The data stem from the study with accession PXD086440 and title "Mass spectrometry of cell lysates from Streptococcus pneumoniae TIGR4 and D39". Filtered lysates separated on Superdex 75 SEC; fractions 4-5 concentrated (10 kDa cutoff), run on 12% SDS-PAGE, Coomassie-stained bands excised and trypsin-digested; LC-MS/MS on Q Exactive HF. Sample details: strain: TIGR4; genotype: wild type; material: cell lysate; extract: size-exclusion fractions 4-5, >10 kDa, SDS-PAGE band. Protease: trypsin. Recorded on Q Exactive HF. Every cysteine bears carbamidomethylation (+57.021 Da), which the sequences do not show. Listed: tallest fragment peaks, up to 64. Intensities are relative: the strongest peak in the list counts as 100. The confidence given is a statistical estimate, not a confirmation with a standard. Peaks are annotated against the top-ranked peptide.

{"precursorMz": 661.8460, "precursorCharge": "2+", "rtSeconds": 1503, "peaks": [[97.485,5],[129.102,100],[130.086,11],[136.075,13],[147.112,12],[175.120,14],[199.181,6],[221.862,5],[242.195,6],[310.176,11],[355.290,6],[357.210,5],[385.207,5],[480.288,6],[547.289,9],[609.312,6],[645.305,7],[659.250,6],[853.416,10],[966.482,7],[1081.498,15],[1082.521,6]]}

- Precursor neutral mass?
  1321.677 Da [(m/z − 1.00728) × 2].

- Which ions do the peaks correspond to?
  129.102 y1-H2O
130.086 y1-NH3
136.075 Y immonium
147.112 y1
310.176 y2
357.210 b3
480.288 y4
966.482 y8
1081.498 y9

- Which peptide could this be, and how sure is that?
  LKDLDEEGLYK
Assignment confidence: high

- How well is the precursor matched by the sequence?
  The mass error is +0.7 ppm, as the calculated m/z is 661.8456.

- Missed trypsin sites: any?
  1 missed, following K2.

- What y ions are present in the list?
  y1, y2, y4, y8 and y9.